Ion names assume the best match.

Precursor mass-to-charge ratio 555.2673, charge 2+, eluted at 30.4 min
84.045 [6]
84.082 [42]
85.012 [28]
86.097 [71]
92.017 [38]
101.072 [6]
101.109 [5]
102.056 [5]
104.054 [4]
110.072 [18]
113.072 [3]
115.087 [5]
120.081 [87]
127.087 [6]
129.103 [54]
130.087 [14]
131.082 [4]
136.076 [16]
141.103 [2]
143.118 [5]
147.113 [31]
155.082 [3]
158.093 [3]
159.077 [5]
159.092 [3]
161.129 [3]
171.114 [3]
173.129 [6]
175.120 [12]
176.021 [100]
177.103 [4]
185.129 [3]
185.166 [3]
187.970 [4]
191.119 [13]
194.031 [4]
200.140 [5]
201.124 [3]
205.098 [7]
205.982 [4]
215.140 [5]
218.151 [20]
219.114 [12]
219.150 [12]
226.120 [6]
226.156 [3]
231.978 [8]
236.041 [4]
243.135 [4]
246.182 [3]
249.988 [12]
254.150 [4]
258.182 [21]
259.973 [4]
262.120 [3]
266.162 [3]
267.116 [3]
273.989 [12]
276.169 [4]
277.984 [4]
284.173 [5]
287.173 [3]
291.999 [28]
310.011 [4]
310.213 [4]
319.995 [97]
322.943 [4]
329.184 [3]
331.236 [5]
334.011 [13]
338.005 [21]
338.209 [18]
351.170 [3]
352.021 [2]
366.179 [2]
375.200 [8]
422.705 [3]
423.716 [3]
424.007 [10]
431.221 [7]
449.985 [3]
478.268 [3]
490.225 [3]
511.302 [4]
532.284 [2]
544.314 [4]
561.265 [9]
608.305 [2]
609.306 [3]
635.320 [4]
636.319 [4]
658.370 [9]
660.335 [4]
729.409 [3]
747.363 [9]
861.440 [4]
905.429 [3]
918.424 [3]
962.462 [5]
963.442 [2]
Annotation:
175.120  y_1
375.200  y_3
490.225  y_4
561.265  y_5
660.335  y_6
747.363  y_7
905.429  y_9
962.462  y_10
205.098  b_2
262.120  b_3
158.093  y_1-NH3
177.103  a_2
84.045  imm(E-H2O)
102.056  imm(E)
120.081  imm(F)
Best hit: FGGTSVADAER
Estimated probability: 0.90
Formula: C46H72N14O18
Calculated mass: 1108.5149 Da
Precursor error: +4.6 ppm
Backbone bonds with an ion: 9 of 10
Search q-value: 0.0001
Precursor neutral mass: 1108.520 Da
Order not fixed by the main ion series: A9-E10

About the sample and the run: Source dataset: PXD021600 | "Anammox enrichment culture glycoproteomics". The study covers Candidatus Kuenenia stuttgartensis and Candidatus Brocadia sapporoensis. Experimental condition: material: enrichment culture biomass. Proteins were cut into peptides with trypsin. The fragmentation method was HCD, and the measurements were made on Q Exactive.